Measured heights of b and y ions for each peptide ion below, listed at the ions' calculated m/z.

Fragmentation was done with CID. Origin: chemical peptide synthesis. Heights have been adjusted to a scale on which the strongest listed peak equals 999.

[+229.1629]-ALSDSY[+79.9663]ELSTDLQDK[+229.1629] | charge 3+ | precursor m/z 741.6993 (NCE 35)
301.21 130 b1
310.18 30 y3(2+)
366.73 40 y4(2+)
376.28 999 y1
414.29 40 b2
474.76 140 y6(2+)
491.30 609 y2
501.32 70 b3
518.28 60 y7(2+)
574.82 60 y8(2+)
616.35 80 b4
619.36 599 y3
639.34 120 y9(2+)
703.38 200 b5
732.45 579 y4
804.37 270 y11(2+)
847.47 210 y5
861.89 60 y12(2+)
946.41 60 b6
948.52 100 y6
961.95 70 y14(2+)
1035.55 110 y7
1075.45 220 b7
1188.54 230 b8
1275.57 60 b9
1376.62 10 b10
1491.65 70 b11

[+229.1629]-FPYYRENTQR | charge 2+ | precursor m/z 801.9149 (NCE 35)
303.18 70 y2
377.24 999 b1
404.23 70 y3
474.29 80 b2
478.76 50 b5(2+)
483.74 60 y7(2+)
518.27 759 y4
543.28 80 b6(2+)
600.31 40 b7(2+)
613.80 799 y9(2+)
637.35 240 b3
647.31 300 y5
650.83 110 b8(2+)
714.86 889 b9(2+)
956.52 300 b5
966.48 80 y7
1085.56 529 b6
1129.54 50 y8
1199.60 90 b7
1226.59 599 y9
1300.65 90 b8
1428.71 789 b9

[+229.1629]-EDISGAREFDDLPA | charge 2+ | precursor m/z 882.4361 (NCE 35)
474.24 100 b2
530.25 10 y5
544.28 10 b8(2+)
587.32 20 b3
617.82 20 b9(2+)
674.36 30 b4
675.33 310 b10(2+)
731.38 30 b5
732.84 999 b11(2+)
789.39 270 b12(2+)
802.41 190 b6
806.36 10 y7
837.91 150 b13(2+)
1090.52 10 y10
1177.55 20 y11
1290.63 60 y12
1405.66 10 y13
1464.68 20 b11
1577.76 40 b12

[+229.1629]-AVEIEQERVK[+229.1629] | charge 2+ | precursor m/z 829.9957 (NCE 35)
301.21 500 b1
376.28 558 y1
400.28 529 b2
444.78 59 y5(2+)
475.34 279 y2
509.30 15 y6(2+)
529.32 970 b3
565.84 588 y7(2+)
592.83 588 b8(2+)
630.36 103 y8(2+)
631.45 999 y3
642.40 691 b4
679.90 59 y9(2+)
760.49 176 y4
771.45 940 b5
888.55 838 y5
899.50 176 b6
1017.59 485 y6
1028.55 705 b7
1130.67 779 y7
1184.65 279 b8
1259.72 455 y8
1283.72 411 b9
1358.78 588 y9

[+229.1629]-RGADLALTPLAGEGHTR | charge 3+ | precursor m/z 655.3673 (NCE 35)
276.17 16 y2
315.18 172 b4(2+)
364.18 31 y7(2+)
371.72 47 b5(2+)
386.27 16 b1
407.24 62 b6(2+)
413.23 16 y3
420.72 47 y8(2+)
463.78 234 b7(2+)
469.25 390 y9(2+)
470.25 187 y4
514.33 453 b3
519.77 140 y10(2+)
562.83 47 b9(2+)
576.31 31 y11(2+)
599.29 62 y5
611.83 78 y12(2+)
619.38 999 b10(2+)
629.36 734 b4
668.37 31 y13(2+)
683.41 62 b12(2+)
725.89 47 y14(2+)
727.35 219 y7
742.44 31 b5
747.93 78 b13(2+)
761.40 47 y15(2+)
776.44 47 b14(2+)
813.48 78 b6
840.43 78 y8
844.97 47 b15(2+)
895.49 62 b16(2+)
926.56 78 b7
937.48 421 y9
1027.61 187 b8
1038.53 31 y10
1151.62 31 y11
1335.74 47 y13